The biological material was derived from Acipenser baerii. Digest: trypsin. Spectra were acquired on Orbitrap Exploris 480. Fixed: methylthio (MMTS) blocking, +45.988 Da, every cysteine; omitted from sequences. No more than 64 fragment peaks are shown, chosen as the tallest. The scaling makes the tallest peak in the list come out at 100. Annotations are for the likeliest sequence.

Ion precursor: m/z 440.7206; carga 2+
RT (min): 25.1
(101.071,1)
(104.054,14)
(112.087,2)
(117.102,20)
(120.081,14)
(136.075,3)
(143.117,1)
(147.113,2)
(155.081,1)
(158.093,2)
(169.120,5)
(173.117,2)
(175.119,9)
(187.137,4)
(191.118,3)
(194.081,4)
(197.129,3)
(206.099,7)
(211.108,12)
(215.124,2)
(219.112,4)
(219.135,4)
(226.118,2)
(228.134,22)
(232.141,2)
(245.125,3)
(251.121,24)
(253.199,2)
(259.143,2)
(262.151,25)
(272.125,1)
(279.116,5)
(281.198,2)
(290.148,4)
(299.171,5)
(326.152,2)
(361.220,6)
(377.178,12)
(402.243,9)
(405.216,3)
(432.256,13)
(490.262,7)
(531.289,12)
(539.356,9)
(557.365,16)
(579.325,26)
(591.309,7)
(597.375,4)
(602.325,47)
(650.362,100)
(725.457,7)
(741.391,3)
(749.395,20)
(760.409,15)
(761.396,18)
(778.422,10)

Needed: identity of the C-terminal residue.
Arginine, i.e. R.

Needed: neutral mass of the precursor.
879.427 Da, from (m/z − 1.00728) × 2.

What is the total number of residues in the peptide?
A total of 8 residues.

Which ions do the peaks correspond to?
- 602.325: y_6
- 251.121: a_2
- 749.395: y_7
- 104.054: immonium M
- 120.081: immonium F
- 531.289: y_5
- 402.243: y_4
- 175.119: y_1
- 279.116: b_2
- 232.141: y_2
- 158.093: y_1-NH3
- 112.087: immonium R-NH3
- 272.125: internal AEA

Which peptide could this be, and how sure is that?
- MFAEAVGR: 99%
Looks chimeric with: VQAFAVSR (2+), giving b_2 228.134, y_2 262.151, b_3 299.171, y_3 361.220, y_4 432.256, y_5 579.325, y_6 650.362, y_7 778.422